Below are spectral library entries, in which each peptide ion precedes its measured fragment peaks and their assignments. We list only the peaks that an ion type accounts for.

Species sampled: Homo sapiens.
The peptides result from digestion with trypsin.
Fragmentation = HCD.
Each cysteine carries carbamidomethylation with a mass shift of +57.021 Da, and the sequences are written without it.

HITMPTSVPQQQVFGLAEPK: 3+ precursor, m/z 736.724
110.072:17% = imm(H)
120.081:14% = imm(F)
129.103:27% = y_1-H2O+
130.087:18% = y_1-NH3+
147.113:20% = y_1+
171.114:4% = GL internal
198.125:15% = PQ-CO internal
223.156:25% = a_2+
226.120:80% = PQ internal
226.155:22% = y_2-H2O+
242.151:4% = GLA internal
244.167:100% = y_2+
251.151:38% = b_2+
257.125:15% = QQ internal
334.189:17% = b_3-H2O+
352.200:10% = b_3+
354.178:51% = PQQ internal
355.200:47% = y_3-H2O+
373.209:5% = y_3+
444.248:17% = y_4+
465.226:27% = b_4-H2O+
482.239:31% = PQQQ internal
483.241:47% = b_4+
549.806:11% = y_10-H2O++
581.303:12% = PQQQV internal
613.833:5% = y_11-H2O++
614.355:34% = y_6+
662.852:12% = y_12-NH3++
671.368:26% = y_12++
728.374:5% = PQQQVF internal
750.363:28% = b_7-H2O+
761.424:56% = y_7+
768.376:17% = b_7+
849.429:26% = b_8-H2O+
860.499:32% = y_8+
867.442:34% = b_8+
971.530:12% = y_9-NH3+
988.558:23% = y_9+
1099.587:26% = y_10-NH3+
1116.610:31% = y_10+
1341.718:16% = y_12+
Reliability: confident

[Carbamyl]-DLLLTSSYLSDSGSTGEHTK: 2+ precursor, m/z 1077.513
136.077:1% = imm(Y)
147.114:2% = y_1+
199.181:3% = LL-CO internal
215.139:5% = LT internal
227.176:5% = LL internal
239.114:3% = HT internal
244.129:9% = a_2+
248.160:4% = y_2+
254.114:1% = b_2-H2O+
267.109:1% = EH internal
272.124:100% = b_2+
310.213:3% = LLT-H2O internal
328.224:3% = LLT internal
357.213:12% = a_3+
364.186:1% = SYL internal
367.212:3% = y_3-H2O+
385.207:85% = b_3+
425.177:2% = TGEH internal
496.250:1% = y_4-H2O+
498.292:27% = b_4+
514.259:3% = y_4+
571.283:8% = y_5+
581.330:8% = b_5-H2O+
599.340:14% = b_5+
654.320:2% = y_6-H2O+
668.361:3% = b_6-H2O+
672.331:7% = y_6+
759.363:4% = y_7+
816.384:7% = y_8+
885.406:5% = y_17++
886.397:2% = y_9-NH3+
903.417:22% = y_9+
1018.443:8% = y_10+
1087.466:5% = y_11-H2O+
1105.476:26% = y_11+
1218.559:14% = y_12+
1381.622:12% = y_13+
1450.644:5% = y_14-H2O+
1451.615:2% = y_14-NH3+
1468.654:11% = y_14+
1538.672:3% = y_15-NH3+
1555.687:17% = y_15+
Reliability: confident

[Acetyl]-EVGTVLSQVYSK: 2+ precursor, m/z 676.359
102.055:12% = imm(E)
129.102:7% = y_1-H2O+
136.075:4% = imm(Y)
144.065:31% = a_1+
147.113:8% = y_1+
173.129:4% = TV-CO internal
201.123:4% = TV internal
216.097:5% = SQ internal
234.144:19% = y_2+
240.134:8% = VGT-H2O internal
243.134:100% = a_2+
253.119:20% = b_2-H2O+
258.145:6% = VGT internal
271.129:21% = b_2+
310.140:7% = b_3-H2O+
311.170:5% = LSQ-H2O internal
315.166:8% = SQV internal
328.152:12% = b_3+
329.182:6% = LSQ internal
397.208:27% = y_3+
411.187:27% = b_4-H2O+
428.250:10% = VLSQ internal
429.200:12% = b_4+
478.228:3% = SQVY internal
496.278:15% = y_4+
510.253:9% = b_5-H2O+
528.262:2% = b_5+
624.331:7% = y_5+
711.367:54% = y_6+
824.450:68% = y_7+
923.517:38% = y_8+
1024.562:11% = y_9+
1063.582:16% = y_10-H2O+
1081.588:100% = y_10+
Reliability: confident

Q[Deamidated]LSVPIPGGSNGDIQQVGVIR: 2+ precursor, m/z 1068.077
155.082:1% = PG internal
159.113:2% = SV-CO internal
175.119:6% = y_1+
183.149:13% = PI-CO internal
187.108:1% = SV internal
197.128:2% = VP internal
211.144:3% = PI internal
212.102:1% = PGG internal
215.138:5% = a_2+
225.124:8% = b_2-H2O+
242.151:1% = IQ internal
243.134:6% = b_2+
284.159:6% = SVP internal
288.200:2% = y_2+
312.154:22% = b_3-H2O+
330.165:10% = b_3+
365.218:7% = PIPG internal
401.240:3% = a_4+
411.223:19% = b_4-H2O+
429.234:3% = b_4+
444.290:11% = y_4+
508.275:9% = b_5-H2O+
526.289:3% = b_5+
543.366:3% = y_5+
621.356:6% = b_6-H2O+
671.424:3% = y_6+
740.383:8% = y_15-NH3++
748.892:100% = y_15++
799.475:9% = y_7+
853.959:15% = y_17++
912.566:8% = y_8+
1342.702:2% = y_13+
1496.778:59% = y_15+
1706.914:25% = y_17+
Reliability: confident

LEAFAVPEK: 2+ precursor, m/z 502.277
70.066:14% = imm(P)
72.081:19% = imm(V)
84.045:7% = imm(E-H2O)
84.081:24% = imm(K-NH3)
86.097:100% = imm(L/I)
101.108:1% = imm(K)
102.055:13% = imm(E)
120.081:19% = imm(F)
129.102:9% = y_1-H2O+
130.086:7% = y_1-NH3+
143.118:3% = AV-CO internal
147.113:17% = y_1+
171.113:3% = AV internal
191.118:6% = AF-CO internal
197.128:6% = VP internal
199.107:4% = PE-CO internal
201.086:2% = EA internal
215.139:60% = a_2+
219.113:7% = AF internal
227.102:8% = PE internal
243.133:43% = b_2+
258.144:2% = y_2-H2O+
276.156:2% = y_2+
290.149:10% = AFA internal
314.170:7% = b_3+
355.198:3% = y_3-H2O+
373.208:53% = y_3+
472.274:5% = y_4+
543.314:6% = y_5+
690.376:6% = y_6+
761.417:9% = y_7+
Reliability: confident